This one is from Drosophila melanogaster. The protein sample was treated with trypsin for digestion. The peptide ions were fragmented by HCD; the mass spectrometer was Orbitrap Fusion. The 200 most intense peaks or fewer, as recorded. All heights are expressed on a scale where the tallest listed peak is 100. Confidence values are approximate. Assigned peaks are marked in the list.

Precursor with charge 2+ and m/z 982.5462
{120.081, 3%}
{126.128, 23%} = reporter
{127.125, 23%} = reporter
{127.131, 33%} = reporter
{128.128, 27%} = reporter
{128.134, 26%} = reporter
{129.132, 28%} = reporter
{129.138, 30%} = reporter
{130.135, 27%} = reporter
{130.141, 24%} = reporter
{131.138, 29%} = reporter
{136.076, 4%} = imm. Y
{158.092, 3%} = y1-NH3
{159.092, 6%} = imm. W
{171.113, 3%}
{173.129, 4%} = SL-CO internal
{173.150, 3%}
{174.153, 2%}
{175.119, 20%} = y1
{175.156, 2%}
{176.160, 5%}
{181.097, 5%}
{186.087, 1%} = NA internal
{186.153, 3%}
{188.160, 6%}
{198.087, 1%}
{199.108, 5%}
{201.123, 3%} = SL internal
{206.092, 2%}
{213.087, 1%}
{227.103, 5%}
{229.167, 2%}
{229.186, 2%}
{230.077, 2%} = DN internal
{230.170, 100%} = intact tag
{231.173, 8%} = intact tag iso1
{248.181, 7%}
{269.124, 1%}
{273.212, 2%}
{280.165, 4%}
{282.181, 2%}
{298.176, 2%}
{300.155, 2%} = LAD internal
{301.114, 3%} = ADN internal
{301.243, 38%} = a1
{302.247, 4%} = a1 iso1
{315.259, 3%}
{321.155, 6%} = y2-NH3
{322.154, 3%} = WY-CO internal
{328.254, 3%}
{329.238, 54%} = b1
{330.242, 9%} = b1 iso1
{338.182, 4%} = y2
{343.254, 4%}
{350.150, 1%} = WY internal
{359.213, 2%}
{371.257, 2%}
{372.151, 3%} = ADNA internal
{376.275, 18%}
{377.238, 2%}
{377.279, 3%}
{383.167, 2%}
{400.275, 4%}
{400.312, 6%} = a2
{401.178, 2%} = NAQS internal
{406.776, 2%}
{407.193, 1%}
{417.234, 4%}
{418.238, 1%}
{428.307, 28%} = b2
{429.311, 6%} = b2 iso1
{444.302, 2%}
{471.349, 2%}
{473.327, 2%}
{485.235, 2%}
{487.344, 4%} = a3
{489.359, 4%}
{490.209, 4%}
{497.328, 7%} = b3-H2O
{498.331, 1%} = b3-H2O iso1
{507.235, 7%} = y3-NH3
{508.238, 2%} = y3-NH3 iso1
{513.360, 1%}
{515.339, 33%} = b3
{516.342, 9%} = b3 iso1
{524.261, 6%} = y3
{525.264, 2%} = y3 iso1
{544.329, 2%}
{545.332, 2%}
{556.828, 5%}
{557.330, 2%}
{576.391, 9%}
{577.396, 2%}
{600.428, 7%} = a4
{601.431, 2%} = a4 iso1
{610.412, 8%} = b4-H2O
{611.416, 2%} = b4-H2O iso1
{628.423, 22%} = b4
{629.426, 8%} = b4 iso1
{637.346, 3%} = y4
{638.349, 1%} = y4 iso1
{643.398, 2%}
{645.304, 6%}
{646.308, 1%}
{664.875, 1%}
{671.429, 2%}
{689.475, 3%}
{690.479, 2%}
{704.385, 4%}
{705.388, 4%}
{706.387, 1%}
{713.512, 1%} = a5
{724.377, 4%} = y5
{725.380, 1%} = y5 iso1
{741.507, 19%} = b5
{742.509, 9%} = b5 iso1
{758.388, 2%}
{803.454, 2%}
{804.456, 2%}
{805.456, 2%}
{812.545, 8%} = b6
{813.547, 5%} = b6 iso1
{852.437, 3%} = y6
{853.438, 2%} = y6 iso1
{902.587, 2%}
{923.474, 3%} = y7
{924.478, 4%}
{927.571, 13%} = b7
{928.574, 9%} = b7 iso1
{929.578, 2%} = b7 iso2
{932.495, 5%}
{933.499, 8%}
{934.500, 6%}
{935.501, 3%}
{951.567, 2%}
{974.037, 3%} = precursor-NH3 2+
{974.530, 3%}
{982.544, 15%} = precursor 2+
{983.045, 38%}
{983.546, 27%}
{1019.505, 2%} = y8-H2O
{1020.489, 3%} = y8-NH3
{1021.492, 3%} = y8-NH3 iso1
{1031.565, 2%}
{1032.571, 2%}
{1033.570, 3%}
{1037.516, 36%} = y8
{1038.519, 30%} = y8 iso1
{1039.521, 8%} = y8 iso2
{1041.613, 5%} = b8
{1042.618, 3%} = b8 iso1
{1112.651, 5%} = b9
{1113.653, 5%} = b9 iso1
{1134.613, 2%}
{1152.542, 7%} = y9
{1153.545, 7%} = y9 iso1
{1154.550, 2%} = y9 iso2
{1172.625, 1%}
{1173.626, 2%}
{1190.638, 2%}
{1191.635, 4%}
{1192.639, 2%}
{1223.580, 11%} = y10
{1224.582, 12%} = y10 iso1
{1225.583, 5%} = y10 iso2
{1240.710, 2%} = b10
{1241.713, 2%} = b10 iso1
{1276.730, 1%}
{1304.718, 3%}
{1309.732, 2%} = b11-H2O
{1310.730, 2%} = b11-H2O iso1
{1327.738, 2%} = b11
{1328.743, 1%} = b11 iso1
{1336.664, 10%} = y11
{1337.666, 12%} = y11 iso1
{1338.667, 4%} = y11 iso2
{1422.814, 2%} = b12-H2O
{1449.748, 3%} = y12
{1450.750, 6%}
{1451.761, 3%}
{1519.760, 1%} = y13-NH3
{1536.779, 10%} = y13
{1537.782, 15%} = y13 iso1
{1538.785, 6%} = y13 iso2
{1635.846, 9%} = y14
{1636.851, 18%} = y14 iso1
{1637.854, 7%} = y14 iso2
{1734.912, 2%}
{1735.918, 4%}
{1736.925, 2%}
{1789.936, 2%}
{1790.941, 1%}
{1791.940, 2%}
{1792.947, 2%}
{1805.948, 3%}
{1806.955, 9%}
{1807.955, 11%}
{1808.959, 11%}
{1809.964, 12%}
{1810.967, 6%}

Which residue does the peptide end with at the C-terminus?
R, that is, arginine.

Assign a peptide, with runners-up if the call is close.
[TMT6plex]-VVSLLADNAQSIWYR
ID confidence: 0.99
Next best: nothing close

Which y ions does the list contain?
y1, y2, y3, y4, y5, y6, y7, y8, y9, y10, y11, y12, y13 and y14.

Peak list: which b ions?
b1, b2, b3, b4, b5, b6, b7, b8, b9, b10 and b11.

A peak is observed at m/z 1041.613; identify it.
m/z 1041.613 = b8; the first 8 residues (VVSLLADN), charge 1+.